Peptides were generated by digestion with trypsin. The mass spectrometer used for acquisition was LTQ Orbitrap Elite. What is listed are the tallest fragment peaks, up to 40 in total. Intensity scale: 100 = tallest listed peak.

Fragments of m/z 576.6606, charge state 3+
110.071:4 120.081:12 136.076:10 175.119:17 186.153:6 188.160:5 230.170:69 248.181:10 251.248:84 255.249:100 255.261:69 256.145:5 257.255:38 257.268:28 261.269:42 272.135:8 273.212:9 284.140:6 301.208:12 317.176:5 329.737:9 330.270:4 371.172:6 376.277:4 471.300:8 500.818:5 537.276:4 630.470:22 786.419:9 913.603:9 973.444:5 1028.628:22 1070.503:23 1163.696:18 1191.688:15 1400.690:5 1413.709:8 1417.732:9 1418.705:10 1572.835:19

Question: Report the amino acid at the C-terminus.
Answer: The residue is arginine (R).

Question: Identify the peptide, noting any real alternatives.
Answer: (+229.16)-AK(+229.16)PWSYTFNR
How sure: 0.99

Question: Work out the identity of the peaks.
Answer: y1 175.119; y4 537.276; y7 973.444; y8 1070.503; b1 301.208; b2(2+) 329.737; b4(2+) 471.300; b5 1028.628; b6 1191.688; y2-NH3 272.135; a1 273.212; a2 630.470; a6 1163.696; int PWS 371.172; imm. F 120.081; imm. Y 136.076; whole tag 230.170